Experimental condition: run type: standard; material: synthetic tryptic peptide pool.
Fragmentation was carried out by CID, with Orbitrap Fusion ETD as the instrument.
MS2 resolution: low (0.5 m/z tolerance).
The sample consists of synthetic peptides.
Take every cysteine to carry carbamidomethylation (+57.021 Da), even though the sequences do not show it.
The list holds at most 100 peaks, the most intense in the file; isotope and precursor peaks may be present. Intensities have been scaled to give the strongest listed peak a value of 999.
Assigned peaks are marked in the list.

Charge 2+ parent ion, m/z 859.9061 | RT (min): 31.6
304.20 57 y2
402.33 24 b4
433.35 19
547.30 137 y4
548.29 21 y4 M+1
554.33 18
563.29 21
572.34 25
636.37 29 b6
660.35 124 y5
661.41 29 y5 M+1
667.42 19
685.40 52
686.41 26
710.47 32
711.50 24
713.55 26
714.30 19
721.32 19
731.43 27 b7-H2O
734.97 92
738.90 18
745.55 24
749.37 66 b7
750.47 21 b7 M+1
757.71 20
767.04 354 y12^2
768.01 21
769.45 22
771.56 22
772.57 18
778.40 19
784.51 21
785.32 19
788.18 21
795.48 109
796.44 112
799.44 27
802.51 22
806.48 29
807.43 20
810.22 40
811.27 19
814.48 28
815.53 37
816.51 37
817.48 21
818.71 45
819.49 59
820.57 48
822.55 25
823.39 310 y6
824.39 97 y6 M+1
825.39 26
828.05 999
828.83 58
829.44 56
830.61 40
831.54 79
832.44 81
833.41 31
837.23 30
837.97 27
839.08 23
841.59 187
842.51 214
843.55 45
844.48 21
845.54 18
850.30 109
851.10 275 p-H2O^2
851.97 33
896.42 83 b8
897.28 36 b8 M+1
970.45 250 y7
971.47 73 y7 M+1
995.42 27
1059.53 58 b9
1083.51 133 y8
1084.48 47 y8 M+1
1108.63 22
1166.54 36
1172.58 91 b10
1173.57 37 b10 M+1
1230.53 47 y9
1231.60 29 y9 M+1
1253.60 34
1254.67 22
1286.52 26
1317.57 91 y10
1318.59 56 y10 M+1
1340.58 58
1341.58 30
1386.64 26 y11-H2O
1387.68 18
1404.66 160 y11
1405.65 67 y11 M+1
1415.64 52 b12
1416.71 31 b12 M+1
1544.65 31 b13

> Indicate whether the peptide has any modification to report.
Yes, the peptide carries oxidation on M6.

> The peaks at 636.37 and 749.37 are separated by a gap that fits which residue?
The difference is 113.00, which corresponds to leucine or isoleucine (L/I), residue mass 113.08.

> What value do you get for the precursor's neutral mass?
A neutral mass of 1717.798 Da follows from (m/z − 1.00728) × 2.

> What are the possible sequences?
GEKSSM(ox)LFYINEER (99%)

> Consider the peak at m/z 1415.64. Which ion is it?
m/z 1415.64, ion b12, the first 12 residues (GEKSSMLFYINE), charge 1+.

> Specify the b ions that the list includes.
b4, b6, b7, b8, b9, b10, b12 and b13.